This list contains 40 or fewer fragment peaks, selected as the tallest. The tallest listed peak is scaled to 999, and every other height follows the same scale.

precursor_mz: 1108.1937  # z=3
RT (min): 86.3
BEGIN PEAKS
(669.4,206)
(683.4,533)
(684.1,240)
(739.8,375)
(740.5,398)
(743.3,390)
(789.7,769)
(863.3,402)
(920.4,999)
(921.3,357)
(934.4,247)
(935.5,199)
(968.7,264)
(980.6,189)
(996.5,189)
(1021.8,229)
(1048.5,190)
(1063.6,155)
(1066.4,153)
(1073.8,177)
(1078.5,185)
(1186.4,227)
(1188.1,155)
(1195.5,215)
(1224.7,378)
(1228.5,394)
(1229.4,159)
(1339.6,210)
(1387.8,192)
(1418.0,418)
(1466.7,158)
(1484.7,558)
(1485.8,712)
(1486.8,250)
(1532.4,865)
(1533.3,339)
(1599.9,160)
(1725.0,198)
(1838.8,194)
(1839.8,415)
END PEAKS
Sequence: RIC[+57.0215]ESC[+57.0215]GTTYHLVFNPPKVEGIC[+57.0215]DIDGGK
Est. probability: 90%
Elemental formula: C142H224N40O46S3; Monoisotopic mass: 3321.5581 Da; Error: +0.4 ppm; Matched intensity: 56%; Bonds covered: 13 of 28; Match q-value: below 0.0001; Organism: Staphylococcus aureus; Order not fixed by the main ion series: R1-S5, C6-G7, T8-Y10, P17-V19, G21-D24, I25-D26, G27-K29
Peak identities:
- 683.4: b11++
- 739.8: b12++
- 743.3: y14++
- 789.7: b13++
- 863.3: b7+
- 920.4: b15++
- 934.4: y9+
- 968.7: b16++
- 1021.8: b26+++
- 1063.6: y10+
- 1186.4: b20-H2O++ or b20-NH3++
- 1195.5: b20++
- 1228.5: b10+
- 1229.4: b10+ iso1
- 1339.6: y24++
- 1387.8: y13+
- 1418.0: b24++
- 1466.7: y14-H2O+
- 1484.7: y14+
- 1725.0: b14+
- 1838.8: b15+

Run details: The specimen is from Staphylococcus aureus subsp. aureus str. Newman. The sample: strain: Newman; material: cells; medium: chemically defined medium without methionine; treatment: methionine addition after methionine deprivation; dose: 10 mM methionine; time: 240 min after methionine addition; method: Orbitrap Elite, label-free. Protease used: trypsin. Ions fragmented via CID. Fragments were measured at unit resolution, so match them within 0.5 m/z.